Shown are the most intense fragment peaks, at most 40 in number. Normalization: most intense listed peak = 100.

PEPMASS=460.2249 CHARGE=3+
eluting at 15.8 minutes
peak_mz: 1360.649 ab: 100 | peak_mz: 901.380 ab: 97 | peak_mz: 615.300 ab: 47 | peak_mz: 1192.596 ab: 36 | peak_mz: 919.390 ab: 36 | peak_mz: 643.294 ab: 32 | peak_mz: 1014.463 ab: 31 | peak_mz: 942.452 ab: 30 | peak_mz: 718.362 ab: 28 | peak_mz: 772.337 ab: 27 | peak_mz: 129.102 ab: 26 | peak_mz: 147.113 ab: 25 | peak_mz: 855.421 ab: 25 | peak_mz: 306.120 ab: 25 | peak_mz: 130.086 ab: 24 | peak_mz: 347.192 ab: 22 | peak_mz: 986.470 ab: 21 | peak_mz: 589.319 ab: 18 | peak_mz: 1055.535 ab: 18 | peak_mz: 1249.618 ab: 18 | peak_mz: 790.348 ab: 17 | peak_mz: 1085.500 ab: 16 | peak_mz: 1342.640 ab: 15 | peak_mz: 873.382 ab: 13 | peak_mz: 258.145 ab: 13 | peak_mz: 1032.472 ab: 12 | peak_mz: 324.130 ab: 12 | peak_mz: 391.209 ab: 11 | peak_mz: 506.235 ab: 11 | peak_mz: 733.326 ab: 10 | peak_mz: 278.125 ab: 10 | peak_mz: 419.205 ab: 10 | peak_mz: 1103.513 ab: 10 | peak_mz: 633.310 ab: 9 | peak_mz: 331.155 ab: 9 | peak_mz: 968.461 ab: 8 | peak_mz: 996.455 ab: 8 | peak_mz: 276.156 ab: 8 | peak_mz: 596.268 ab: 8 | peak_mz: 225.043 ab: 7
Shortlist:
1. EGHLSHEEIAEK	99%
Modified residues: none
Calculated monoisotopic mass: 1377.6525 Da
Precursor error: +0.3 ppm
Explained intensity: 70%
Cleavages seen: 11 of 11
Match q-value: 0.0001
Source protein: RNA polymerase sigma factor SigA (sigA, P0A0I8)
Position in protein: 33-44
Order taken from the database: none
Peak identities:
peak_mz: 1360.649 ab: 100 annotation: unassigned | peak_mz: 901.380 ab: 97 annotation: b8-H2O+ | peak_mz: 615.300 ab: 47 annotation: unassigned | peak_mz: 1192.596 ab: 36 annotation: y10+ | peak_mz: 919.390 ab: 36 annotation: b8+ | peak_mz: 643.294 ab: 32 annotation: b6-H2O+ | peak_mz: 1014.463 ab: 31 annotation: b9-H2O+ | peak_mz: 942.452 ab: 30 annotation: y8+ | peak_mz: 718.362 ab: 28 annotation: y6+ | peak_mz: 772.337 ab: 27 annotation: b7-H2O+ | peak_mz: 129.102 ab: 26 annotation: y1-H2O+ | peak_mz: 147.113 ab: 25 annotation: y1+ | peak_mz: 855.421 ab: 25 annotation: y7+ | peak_mz: 306.120 ab: 25 annotation: b3-H2O+ | peak_mz: 130.086 ab: 24 annotation: y1-NH3+ | peak_mz: 347.192 ab: 22 annotation: y3+ | peak_mz: 986.470 ab: 21 annotation: unassigned | peak_mz: 589.319 ab: 18 annotation: y5+ | peak_mz: 1055.535 ab: 18 annotation: y9+ | peak_mz: 1249.618 ab: 18 annotation: y11+ | peak_mz: 790.348 ab: 17 annotation: b7+ | peak_mz: 1085.500 ab: 16 annotation: b10-H2O+ | peak_mz: 1342.640 ab: 15 annotation: unassigned | peak_mz: 873.382 ab: 13 annotation: unassigned | peak_mz: 258.145 ab: 13 annotation: y2-H2O+ | peak_mz: 1032.472 ab: 12 annotation: b9+ | peak_mz: 324.130 ab: 12 annotation: b3+ | peak_mz: 391.209 ab: 11 annotation: unassigned | peak_mz: 506.235 ab: 11 annotation: b5-H2O+ | peak_mz: 733.326 ab: 10 annotation: unassigned | peak_mz: 278.125 ab: 10 annotation: unassigned | peak_mz: 419.205 ab: 10 annotation: b4-H2O+ | peak_mz: 1103.513 ab: 10 annotation: b10+ | peak_mz: 633.310 ab: 9 annotation: unassigned | peak_mz: 331.155 ab: 9 annotation: b6++ | peak_mz: 968.461 ab: 8 annotation: unassigned | peak_mz: 996.455 ab: 8 annotation: unassigned | peak_mz: 276.156 ab: 8 annotation: y2+ | peak_mz: 596.268 ab: 8 annotation: unassigned | peak_mz: 225.043 ab: 7 annotation: unassigned

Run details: The specimen is from Staphylococcus aureus. The digestion used trypsin. For these measurements the instrument was Q Exactive.